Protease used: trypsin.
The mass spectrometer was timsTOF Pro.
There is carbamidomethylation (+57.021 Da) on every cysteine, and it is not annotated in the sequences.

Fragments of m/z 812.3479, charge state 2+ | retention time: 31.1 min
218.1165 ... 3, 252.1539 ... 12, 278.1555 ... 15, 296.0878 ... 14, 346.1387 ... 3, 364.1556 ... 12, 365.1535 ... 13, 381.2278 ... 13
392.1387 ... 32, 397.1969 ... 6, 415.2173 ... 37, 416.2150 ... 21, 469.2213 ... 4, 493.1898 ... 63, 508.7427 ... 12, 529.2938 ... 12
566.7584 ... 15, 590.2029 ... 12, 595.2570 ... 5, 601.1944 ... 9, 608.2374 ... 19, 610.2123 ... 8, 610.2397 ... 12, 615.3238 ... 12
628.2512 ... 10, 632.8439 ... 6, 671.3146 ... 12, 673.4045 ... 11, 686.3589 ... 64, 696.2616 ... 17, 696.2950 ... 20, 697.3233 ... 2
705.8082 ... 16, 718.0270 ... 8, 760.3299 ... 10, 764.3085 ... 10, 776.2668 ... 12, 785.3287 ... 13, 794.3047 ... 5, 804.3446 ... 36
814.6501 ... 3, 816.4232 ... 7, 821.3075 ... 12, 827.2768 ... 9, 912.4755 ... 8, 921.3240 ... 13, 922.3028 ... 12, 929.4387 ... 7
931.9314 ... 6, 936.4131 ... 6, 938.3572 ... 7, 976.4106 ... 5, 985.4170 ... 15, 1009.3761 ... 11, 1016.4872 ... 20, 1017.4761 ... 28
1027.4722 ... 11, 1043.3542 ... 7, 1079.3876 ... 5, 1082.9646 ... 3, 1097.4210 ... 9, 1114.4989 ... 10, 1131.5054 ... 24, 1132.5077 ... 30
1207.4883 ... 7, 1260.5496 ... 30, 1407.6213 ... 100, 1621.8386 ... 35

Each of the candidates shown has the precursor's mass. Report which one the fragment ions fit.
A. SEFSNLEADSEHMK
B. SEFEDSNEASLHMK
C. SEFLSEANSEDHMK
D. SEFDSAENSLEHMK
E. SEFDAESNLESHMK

B
Count the b and y ions that match: 5 for A, 13 for B, 5 for C, 5 for D and 5 for E.

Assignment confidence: very strong
Peak identities: y2 278.16; b3-18 346.14; b3 364.16; y3 415.22; int SLHM 469.22; b4 493.19; y9^2 508.74; b5-18 590.20; y5 615.32; y6 686.36; y13-17^2 760.33; b8-17 921.32; y8 929.44; b9 1009.38; y9 1016.49; b10-17 1079.39; y10-17 1114.50; y10 1131.51; y10 iso1 1132.51; y11 1260.55; y12 1407.62